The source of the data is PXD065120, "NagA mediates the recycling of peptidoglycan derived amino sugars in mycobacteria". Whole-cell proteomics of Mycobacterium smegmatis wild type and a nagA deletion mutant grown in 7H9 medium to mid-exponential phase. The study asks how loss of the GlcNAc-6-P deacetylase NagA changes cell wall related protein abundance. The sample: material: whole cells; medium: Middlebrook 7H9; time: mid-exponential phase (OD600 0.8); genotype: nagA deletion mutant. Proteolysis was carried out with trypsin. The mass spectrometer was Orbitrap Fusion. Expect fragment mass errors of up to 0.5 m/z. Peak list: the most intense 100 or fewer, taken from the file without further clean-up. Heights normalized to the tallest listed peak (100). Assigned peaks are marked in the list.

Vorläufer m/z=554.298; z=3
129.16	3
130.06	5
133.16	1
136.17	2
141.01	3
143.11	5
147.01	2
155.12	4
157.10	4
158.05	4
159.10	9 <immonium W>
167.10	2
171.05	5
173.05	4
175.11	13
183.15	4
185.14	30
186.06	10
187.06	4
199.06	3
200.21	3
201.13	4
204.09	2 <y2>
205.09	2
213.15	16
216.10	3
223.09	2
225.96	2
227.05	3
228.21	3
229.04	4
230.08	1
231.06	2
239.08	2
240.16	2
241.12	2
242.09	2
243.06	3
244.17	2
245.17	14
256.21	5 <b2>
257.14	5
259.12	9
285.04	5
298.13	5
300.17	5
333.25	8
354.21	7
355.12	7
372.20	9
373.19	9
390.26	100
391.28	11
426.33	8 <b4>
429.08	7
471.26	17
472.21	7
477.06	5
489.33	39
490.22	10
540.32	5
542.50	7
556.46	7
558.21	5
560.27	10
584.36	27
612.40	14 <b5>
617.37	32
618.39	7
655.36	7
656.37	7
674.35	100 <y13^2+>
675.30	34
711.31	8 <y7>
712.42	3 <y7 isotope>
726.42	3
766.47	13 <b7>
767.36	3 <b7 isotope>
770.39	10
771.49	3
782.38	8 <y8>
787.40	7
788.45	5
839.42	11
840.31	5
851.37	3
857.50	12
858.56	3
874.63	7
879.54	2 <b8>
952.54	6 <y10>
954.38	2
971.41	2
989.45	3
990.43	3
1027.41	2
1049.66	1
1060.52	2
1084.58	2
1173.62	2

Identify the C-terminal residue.
Lysine (K).

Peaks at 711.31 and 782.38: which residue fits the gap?
Here the gap is 71.07, a match for alanine (A) with its residue mass of 71.04.

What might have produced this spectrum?
RVGLWPGLADTFGSGK 0.99